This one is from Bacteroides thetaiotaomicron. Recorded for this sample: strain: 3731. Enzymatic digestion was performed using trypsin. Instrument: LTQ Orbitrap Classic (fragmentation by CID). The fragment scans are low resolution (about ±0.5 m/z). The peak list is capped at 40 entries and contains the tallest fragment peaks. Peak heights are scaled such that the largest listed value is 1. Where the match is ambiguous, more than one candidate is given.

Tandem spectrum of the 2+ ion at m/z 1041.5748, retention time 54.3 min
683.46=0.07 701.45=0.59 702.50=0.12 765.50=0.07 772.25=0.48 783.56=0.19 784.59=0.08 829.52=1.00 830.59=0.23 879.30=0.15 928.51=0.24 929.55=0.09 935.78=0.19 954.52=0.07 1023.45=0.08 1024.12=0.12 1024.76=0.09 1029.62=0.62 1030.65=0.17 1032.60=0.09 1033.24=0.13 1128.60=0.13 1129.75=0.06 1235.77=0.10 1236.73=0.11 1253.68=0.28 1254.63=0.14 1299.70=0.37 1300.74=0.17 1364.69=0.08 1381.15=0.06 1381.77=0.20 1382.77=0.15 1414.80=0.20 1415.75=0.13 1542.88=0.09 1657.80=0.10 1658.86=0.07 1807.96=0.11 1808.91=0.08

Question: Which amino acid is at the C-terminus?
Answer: It is lysine (K).

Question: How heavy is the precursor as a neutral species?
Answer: It comes to 2081.135 Da, via (m/z − 1.00728) × 2.

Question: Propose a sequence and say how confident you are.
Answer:
1. VLLVDKDGNVTVGAPTVEGAK, 99%

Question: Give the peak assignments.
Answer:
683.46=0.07[y7-H2O] 701.45=0.59[y7] 702.50=0.12[y7 iso1] 765.50=0.07[b7-H2O] 772.25=0.48[y16++ or y8] 783.56=0.19[b7] 784.59=0.08[b7 iso1] 829.52=1.00[y9] 830.59=0.23[y9 iso1] 879.30=0.15[y18++] 928.51=0.24[y10] 929.55=0.09[y10 iso1] 935.78=0.19[y19++] 954.52=0.07[b9] 1023.45=0.08[unassigned] 1024.12=0.12[unassigned] 1024.76=0.09[unassigned] 1029.62=0.62[y11] 1030.65=0.17[y11 iso1] 1032.60=0.09[parent-H2O++] 1033.24=0.13[unassigned] 1128.60=0.13[y12] 1129.75=0.06[y12 iso1] 1235.77=0.10[b12-H2O] 1236.73=0.11[b12-NH3] 1253.68=0.28[b12] 1254.63=0.14[b12 iso1] 1299.70=0.37[y14] 1300.74=0.17[y14 iso1] 1364.69=0.08[b14-NH3] 1381.15=0.06[unassigned] 1381.77=0.20[b14] 1382.77=0.15[b14 iso1] 1414.80=0.20[y15] 1415.75=0.13[y15 iso1] 1542.88=0.09[y16] 1657.80=0.10[y17] 1658.86=0.07[y17 iso1] 1807.96=0.11[b18] 1808.91=0.08[b18 iso1]

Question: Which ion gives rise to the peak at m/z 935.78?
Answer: m/z 935.78: y19++, the last 19 residues (LVDKDGNVTVGAPTVEGAK), charge 2+.

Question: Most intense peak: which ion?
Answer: m/z 829.52 represents y9, namely the last 9 residues (GAPTVEGAK), charge 1+.

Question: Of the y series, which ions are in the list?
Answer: y7, y9, y10, y11, y12, y14, y15, y16, y17, y18 and y19.

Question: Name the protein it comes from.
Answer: Large ribosomal subunit protein bL21 (rplU, Q89ZR2), residues 39 to 59.